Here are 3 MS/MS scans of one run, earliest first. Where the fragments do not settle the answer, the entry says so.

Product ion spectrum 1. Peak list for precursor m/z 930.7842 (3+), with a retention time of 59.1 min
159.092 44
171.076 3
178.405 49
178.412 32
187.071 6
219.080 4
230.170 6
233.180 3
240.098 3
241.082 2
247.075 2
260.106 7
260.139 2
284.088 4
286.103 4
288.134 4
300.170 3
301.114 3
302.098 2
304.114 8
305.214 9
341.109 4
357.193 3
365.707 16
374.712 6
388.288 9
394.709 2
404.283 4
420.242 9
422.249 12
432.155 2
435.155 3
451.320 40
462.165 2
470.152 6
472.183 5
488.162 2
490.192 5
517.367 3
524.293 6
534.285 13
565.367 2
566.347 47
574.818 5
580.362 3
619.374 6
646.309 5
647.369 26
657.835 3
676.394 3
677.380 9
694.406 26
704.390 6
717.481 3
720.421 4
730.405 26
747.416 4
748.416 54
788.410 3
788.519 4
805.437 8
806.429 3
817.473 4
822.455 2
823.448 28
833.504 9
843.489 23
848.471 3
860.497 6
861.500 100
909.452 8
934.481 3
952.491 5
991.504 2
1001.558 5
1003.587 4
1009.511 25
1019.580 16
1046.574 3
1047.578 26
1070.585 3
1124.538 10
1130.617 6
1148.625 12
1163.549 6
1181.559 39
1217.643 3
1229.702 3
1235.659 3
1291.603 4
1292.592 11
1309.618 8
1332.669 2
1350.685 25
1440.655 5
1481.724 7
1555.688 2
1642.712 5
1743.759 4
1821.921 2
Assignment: [TMTpro]-DNLTLWTSDMQGDGEEQN[Deamidated]K[TMTpro]
Conf.: 0.99
Alternatives: none found
Modifications: a TMTpro tag on the N-terminus, deamidation on N18 and a TMTpro tag on K19
Organism: Homo sapiens
Marked peaks:
159.09: Imm-W
187.07: int GE
219.08: int DM-CO
247.08: int DM
260.11: int MQ
260.14: int WT-CO
284.09: int DGE-H2O
286.10: int TSD-H2O
288.13: int WT
300.17: int LW
301.11: int QGD
302.10: int DGE
304.11: int TSD
305.21: intact tag
420.24: b1
432.16: int DMQG
435.16: int TSDM
451.32: y1
462.17: int SDMQ
490.19: int WTSD
534.29: b2
566.35: y2
619.37: a3
646.31: y9-H2O++
647.37: b3
676.39: y3-H2O
677.38: y3-NH3
694.41: y3
720.42: a4
730.41: b4-H2O
748.42: b4
805.44: y4-H2O
823.45: y4
833.50: a5
843.49: b5-H2O
861.50: b5
934.48: y5-H2O
952.49: y5
991.50: y6-H2O
1009.51: y6
1019.58: a6
1047.58: b6
1124.54: y7
1130.62: b7-H2O
1148.63: b7
1163.55: y8-H2O
1181.56: y8
1217.64: b8-H2O
1235.66: b8
1291.60: y9-H2O
1292.59: y9-NH3
1309.62: y9
1332.67: b9-H2O
1350.69: b9
1440.66: y10
1481.72: b10
1555.69: y11
1642.71: y12
1743.76: y13

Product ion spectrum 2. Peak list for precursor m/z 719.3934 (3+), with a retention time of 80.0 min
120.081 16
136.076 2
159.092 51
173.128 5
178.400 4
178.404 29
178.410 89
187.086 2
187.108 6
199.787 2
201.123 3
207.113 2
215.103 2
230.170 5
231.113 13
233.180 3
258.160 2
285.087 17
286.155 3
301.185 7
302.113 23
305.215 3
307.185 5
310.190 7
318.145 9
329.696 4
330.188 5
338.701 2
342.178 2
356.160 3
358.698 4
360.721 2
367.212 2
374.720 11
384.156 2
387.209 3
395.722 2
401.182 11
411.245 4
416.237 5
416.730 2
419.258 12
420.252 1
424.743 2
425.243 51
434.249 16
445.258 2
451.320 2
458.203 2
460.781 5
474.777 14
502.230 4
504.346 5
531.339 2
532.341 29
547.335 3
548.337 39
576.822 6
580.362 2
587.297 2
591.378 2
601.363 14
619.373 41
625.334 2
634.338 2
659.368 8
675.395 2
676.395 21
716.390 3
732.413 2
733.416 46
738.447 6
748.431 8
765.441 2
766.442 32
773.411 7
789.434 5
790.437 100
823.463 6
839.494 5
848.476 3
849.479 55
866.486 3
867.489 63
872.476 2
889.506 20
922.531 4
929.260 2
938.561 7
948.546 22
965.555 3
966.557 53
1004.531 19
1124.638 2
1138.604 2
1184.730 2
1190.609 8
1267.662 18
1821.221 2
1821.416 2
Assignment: [TMTpro]-NISFTVWDVGGQD[Dehydrated]K[TMTpro]
Conf.: 0.90
Alternatives: none found
Modifications: a TMTpro tag on the N-terminus, dehydration on D13 and a TMTpro tag on K14
Marked peaks:
120.08: Imm-F
159.09: Imm-W
173.13: int IS-CO
187.11: int DV-CO
201.12: int IS
215.10: int DV
258.16: int VW-CO
286.16: int VW
302.11: int WD
305.22: intact tag
329.70: y3-H2O++
330.19: y3-NH3++
338.70: y3++
342.18: int VGGQ
358.70: y4-NH3++
367.21: y4++
387.21: y5-NH3++
395.72: y5++
401.18: int VWD
419.26: b1
445.26: y6++
451.32: y1
458.20: int WDVG
502.23: int TVWD
504.35: a2
532.34: b2
548.34: y2
587.30: y8-NH3++
591.38: a3
601.36: b3-H2O
619.37: b3
659.37: y3-NH3
676.40: y3
716.39: y4-NH3
733.42: y4
738.45: a4
748.43: b4-H2O
766.44: b4
773.41: y5-NH3
790.44: y5
839.49: a5
849.48: b5-H2O
867.49: b5
872.48: y6-NH3
889.51: y6
938.56: a6
948.55: b6-H2O
966.56: b6
1004.53: y7
1190.61: y8
1267.66: b8

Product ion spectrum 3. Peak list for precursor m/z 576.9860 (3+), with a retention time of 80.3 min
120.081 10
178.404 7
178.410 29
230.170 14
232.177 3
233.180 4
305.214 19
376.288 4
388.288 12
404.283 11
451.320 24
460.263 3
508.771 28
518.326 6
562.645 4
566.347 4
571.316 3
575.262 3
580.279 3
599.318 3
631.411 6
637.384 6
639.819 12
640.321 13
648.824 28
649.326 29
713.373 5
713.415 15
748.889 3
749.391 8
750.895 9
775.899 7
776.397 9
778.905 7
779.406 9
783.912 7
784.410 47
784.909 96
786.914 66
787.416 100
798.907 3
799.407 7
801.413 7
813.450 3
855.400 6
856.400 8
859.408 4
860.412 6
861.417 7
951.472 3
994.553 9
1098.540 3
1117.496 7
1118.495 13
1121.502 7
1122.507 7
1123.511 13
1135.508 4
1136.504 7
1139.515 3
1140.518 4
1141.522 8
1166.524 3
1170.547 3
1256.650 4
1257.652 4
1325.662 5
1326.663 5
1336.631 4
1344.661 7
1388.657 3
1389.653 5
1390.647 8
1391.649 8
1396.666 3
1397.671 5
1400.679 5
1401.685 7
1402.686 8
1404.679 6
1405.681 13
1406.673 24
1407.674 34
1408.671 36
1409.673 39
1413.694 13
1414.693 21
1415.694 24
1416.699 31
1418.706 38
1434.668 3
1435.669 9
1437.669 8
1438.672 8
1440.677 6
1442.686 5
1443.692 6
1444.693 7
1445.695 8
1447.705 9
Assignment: [TMTpro]-VNLFTDFDK[TMTpro] and a sodium ion in place of a proton (+21.982 Da), position not fixed by the fragments
Conf.: 0.40
Alternatives: something unlisted 0.60
Marked peaks:
120.08: Imm-F
305.21: intact tag
376.29: a1
404.28: b1
451.32: y1
518.33: b2
566.35: y2
571.32: p-NH3+++
631.41: b3
713.42: y3
951.47: y5
1098.54: y6
1325.66: y8
1326.66: y8 M+1

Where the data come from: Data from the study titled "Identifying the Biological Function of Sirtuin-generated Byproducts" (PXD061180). The sample under study is from Homo sapiens. The study asks whether O-acetyl-ADP-ribose, a byproduct of sirtuin deacetylation, and related metabolites bind proteins. HCT116 cell lysates were treated with water or each metabolite, heated over a temperature gradient, and the soluble proteome was quantified in one TMTpro multiplex using a proteome integral solubility (PISA) assay. The runs are basic reversed-phase fractions of that single multiplex. Proteolysis: trypsin. Precursors were fragmented using HCD; instrument: Orbitrap Fusion Lumos.